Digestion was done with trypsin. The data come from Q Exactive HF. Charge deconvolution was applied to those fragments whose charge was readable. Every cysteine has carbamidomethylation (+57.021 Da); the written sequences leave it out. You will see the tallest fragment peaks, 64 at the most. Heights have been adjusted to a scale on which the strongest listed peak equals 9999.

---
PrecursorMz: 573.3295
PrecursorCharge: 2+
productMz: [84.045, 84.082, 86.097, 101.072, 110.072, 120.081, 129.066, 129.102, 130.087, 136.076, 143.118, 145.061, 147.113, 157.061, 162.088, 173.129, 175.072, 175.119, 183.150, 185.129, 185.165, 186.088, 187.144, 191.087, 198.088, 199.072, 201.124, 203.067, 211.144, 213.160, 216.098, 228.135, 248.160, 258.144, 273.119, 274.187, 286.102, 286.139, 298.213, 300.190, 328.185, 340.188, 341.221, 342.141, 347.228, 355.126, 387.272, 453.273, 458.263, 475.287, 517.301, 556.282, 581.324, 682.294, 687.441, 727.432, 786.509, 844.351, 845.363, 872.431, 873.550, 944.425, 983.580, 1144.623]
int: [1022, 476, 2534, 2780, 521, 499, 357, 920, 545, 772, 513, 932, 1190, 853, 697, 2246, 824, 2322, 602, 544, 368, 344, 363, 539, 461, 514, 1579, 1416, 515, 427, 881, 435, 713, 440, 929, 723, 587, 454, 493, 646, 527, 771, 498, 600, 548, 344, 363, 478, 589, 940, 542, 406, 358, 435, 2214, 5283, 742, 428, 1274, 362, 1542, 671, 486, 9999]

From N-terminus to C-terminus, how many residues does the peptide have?
11 residues in total.

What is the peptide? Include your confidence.
SGQSVLVQVTK (confidence 99%)

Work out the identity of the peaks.
147.113  y1
248.160  y2
347.228  y3
475.287  y4
687.441  y6
786.509  y7
145.061  b2
273.119  b3
129.102  y1-H2O
130.087  y1-NH3
458.263  y4-NH3
983.580  y9-H2O
342.141  b4-H2O
300.190  internal SVL
341.221  internal LVQ
84.045  Imm-Q-NH3
84.082  Imm-K-NH3
86.097  Imm-L/I
101.072  Imm-Q

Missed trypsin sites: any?
There are none.